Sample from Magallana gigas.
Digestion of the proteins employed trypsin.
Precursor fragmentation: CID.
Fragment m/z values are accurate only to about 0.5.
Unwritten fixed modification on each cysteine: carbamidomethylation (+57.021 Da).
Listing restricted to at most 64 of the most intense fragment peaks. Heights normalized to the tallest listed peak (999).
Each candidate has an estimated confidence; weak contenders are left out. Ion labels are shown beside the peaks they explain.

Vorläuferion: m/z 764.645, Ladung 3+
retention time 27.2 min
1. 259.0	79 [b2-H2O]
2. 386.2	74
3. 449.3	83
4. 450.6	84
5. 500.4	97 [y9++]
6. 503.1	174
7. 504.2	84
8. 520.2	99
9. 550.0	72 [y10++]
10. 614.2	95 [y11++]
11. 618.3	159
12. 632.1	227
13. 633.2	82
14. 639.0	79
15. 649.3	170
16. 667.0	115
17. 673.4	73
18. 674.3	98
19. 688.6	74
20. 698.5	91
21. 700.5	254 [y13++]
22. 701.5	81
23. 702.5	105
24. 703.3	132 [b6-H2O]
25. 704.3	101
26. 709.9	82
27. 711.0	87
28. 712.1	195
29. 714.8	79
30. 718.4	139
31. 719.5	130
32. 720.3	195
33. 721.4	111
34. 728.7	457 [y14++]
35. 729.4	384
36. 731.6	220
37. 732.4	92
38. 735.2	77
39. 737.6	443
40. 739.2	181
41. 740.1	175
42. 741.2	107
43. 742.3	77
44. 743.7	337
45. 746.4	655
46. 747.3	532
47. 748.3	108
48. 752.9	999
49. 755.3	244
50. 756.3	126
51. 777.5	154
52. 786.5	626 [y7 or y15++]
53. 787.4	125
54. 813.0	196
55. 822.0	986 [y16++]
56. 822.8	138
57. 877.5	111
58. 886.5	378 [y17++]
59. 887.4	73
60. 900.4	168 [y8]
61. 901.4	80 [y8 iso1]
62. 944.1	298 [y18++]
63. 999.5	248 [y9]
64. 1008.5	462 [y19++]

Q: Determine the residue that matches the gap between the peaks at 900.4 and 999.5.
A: Observed 99.1, residue mass 99.1, matched to valine (V).

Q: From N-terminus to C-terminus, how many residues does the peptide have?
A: A total of 21 residues.

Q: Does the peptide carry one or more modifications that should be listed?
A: Yes, it is modified: oxidation on M2.

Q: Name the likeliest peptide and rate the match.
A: {"EM[Oxidation]EDEADGGDEVVNSDDHKGK": "99%"}

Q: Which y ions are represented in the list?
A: y8, y9, y10, y11, y13, y14, y16, y17, y18 and y19.